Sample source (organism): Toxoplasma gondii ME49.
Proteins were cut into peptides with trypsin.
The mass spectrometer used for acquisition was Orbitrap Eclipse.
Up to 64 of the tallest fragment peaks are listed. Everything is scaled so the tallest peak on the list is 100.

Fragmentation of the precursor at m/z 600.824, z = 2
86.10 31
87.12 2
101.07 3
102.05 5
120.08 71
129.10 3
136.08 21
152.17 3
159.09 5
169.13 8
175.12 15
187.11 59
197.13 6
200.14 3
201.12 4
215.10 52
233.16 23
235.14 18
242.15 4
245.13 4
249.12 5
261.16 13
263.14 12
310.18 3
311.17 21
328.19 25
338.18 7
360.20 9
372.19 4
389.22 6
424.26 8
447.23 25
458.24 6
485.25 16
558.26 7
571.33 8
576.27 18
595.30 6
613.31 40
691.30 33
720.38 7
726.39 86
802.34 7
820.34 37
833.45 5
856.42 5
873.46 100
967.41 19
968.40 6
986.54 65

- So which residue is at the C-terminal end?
  Arginine, i.e. R.

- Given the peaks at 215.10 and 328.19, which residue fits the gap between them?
  A gap of 113.09 fits leucine or isoleucine (L/I), residue mass 113.08.

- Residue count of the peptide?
  Length: 9 residues.

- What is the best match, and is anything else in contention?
  DVLFLQFYR
Est. probability: 0.99

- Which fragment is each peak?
  86.10 -> immonium L/I, 101.07 -> immonium Q, 120.08 -> immonium F, 136.08 -> immonium Y, 175.12 -> y1, 187.11 -> a2, 215.10 -> b2, 233.16 -> int. LF-CO, 242.15 -> int. LQ, 261.16 -> int. LF, 310.18 -> b3-H2O, 328.19 -> b3, 338.18 -> y2, 389.22 -> int. FLQ, 485.25 -> y3, 595.30 -> y4-H2O, 613.31 -> y4, 726.39 -> y5, 873.46 -> y6, 986.54 -> y7
Probable co-eluting peptide: YVFPVNLFEDESGQR, 3+, precursor 600.62. Ions: 263.14 -> b2, 360.20 -> y3, 447.23 -> y4, 576.27 -> y5, 691.30 -> y6, 820.34 -> y7, 833.45 -> b7, 967.41 -> y8